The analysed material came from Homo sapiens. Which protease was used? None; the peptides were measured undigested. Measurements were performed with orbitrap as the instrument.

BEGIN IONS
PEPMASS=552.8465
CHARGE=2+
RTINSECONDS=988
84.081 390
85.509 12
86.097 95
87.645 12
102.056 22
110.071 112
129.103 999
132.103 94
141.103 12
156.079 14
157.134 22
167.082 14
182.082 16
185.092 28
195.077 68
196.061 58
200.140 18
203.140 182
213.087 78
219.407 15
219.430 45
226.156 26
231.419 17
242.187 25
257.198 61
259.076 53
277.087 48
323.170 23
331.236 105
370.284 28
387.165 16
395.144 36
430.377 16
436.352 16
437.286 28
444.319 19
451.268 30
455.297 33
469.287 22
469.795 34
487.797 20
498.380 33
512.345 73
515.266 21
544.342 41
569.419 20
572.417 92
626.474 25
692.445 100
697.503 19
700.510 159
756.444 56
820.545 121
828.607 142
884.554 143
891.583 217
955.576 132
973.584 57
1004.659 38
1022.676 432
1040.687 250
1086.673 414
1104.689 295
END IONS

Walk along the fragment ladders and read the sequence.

Charge 2+ and m/z 552.8465 put the neutral mass of the precursor at 1103.678 Da.

The y ladder begins at 19.018 (water plus a proton) and is read from the C-terminus:
y1 132.103: +113.085 = L/I
y2 203.140: +71.037 = A
y3 331.236: +128.096 = K
y4 444.319: +113.083 = L/I
y5 572.417: +128.098 = K
y6 700.510: +128.093 = K
y7 828.607: +128.097 = K
Gap from the last y ion to MH+: 276.08 = maybe E + M(+15.99); order not shown

b series | from N-terminus | start H+ (1.007):
b2 277.087: +276.080 = maybe E + M(+15.99); order not shown
b? 973.584: +696.497 = a gap of unknown composition
Subtract the last b ion from the whole peptide (MH+, less water): 113.09 = L/I

These steps get as far as <gap 276.080>KKKLKAL, leaving the gaps open. L stands for leucine or isoleucine, which have the same mass.

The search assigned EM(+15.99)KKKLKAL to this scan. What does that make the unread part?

- EM(+15.99): calculated 276.078, observed 276.080
The whole peptide comes to 1103.674 Da, against 1103.678 measured.

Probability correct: 0.99
Assignments: imm(K-17) (84.081), imm(L/I) (86.097), a1 (102.056), y1 (132.103), y2 (203.140), b2-64 (213.087), b2-18 (259.076), b2 (277.087), y3 (331.236), internal KKL (370.284), y4 (444.319), internal KKKL (498.380), b4-18 (515.266), y5 (572.417), y6 (700.510), b6-18 (756.444), y7 (828.607), b8-18 (955.576), b8 (973.584), precursor (1104.689)